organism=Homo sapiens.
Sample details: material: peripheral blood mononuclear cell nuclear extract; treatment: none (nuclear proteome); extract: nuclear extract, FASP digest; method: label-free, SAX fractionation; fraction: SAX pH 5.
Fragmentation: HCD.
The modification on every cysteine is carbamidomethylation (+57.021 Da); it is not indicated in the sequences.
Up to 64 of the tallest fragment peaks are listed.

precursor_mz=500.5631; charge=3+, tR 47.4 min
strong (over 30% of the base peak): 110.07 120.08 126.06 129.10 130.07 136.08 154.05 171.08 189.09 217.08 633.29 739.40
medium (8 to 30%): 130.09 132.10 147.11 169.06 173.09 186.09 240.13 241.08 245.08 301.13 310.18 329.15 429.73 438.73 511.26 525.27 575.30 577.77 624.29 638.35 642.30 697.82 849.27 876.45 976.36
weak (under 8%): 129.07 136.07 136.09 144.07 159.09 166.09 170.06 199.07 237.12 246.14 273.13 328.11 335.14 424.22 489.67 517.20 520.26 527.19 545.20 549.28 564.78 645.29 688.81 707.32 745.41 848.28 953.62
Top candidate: SEEDYHTLTNYK
Posterior probability: 0.99
Molecular formula: C65H94N16O25
Error: +6.6 ppm
Backbone bonds with an ion: 10 of 11
Precursor neutral mass: 1498.667 Da
Peak assignments: imm. H 110.07; y1-H2O 129.10; y1-NH3 130.09; imm. Y 136.08; y1 147.11; a2 189.09; b2-H2O 199.07; b2 217.08; internal ED 245.08; internal YH-CO 273.13; internal YH 301.13; y2 310.18; b3-H2O 328.11; y3 424.22; y7-H2O++ 429.73; y7++ 438.73; y8-H2O++ 511.26; internal DYHT 517.20; y8++ 520.26; y4 525.27; internal EDYH 545.20; y9++ 577.77; y10-H2O++ 633.29; y5 638.35; y10++ 642.30; y11-H2O++ 697.82; y6 739.40; y7 876.45